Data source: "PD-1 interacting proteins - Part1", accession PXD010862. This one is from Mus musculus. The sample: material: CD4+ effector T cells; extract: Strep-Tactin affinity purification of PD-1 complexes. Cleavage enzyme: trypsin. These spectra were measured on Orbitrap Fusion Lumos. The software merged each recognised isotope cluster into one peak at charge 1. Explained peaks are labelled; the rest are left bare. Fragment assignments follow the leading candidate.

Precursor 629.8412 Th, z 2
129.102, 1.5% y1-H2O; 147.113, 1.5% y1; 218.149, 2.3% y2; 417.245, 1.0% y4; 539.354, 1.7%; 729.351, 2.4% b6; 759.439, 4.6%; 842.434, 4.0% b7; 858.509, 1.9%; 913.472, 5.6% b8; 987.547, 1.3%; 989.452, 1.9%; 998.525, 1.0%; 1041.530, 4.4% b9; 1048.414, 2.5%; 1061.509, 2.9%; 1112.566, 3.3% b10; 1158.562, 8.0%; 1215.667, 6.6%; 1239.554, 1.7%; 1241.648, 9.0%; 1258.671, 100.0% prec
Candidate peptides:
- (carb)-ASREEILAQAK (very low)
Neutral mass: 1257.668 Da